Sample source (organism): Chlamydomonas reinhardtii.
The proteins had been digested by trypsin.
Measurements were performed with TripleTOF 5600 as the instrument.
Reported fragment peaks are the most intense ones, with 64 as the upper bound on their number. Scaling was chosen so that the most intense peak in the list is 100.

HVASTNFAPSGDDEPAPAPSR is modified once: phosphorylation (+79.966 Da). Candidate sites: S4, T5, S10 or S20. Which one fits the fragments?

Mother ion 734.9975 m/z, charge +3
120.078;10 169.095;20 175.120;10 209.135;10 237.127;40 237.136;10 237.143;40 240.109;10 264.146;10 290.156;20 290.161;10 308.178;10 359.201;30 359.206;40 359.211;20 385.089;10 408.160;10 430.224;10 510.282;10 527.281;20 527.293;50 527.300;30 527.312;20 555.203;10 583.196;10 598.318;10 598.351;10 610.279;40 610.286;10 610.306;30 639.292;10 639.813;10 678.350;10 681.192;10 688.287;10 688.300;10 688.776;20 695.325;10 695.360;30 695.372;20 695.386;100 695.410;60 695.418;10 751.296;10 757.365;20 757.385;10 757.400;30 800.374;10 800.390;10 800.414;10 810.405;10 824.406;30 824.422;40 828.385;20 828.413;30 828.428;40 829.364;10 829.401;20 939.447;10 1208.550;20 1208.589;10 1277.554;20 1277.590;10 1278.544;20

Agreement with b6 at 610.286, y13^2 at 688.287 and b8 at 828.413 is found for S10 but not for T5. When tested against b6 at 610.286, y13^2 at 688.287 and b8 at 828.413, the placement at S10 holds and the placement at S4 does not. The assignment to S10 agrees with y3 at 359.206, y5 at 527.293 and y7 at 695.386, while the assignment to S20 does not. Modification site S10, peptide HVASTNFAPS(ph)GDDEPAPAPSR.

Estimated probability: 99%
Peak assignments: 120.078 (imm F), 175.120 (y1), 237.136 (b2), 264.146 (y5^2), 290.161 (b3-H2O), 308.178 (b3), 359.206 (y3), 527.293 (y5), 610.286 (b6), 639.292 (y13-H3PO4^2), 678.350 (y7-NH3), 688.287 (y13^2), 695.386 (y7), 757.365 (b7), 810.405 (b8-H2O), 824.422 (y8), 828.413 (b8), 939.447 (y9), 1277.590 (y13-H3PO4)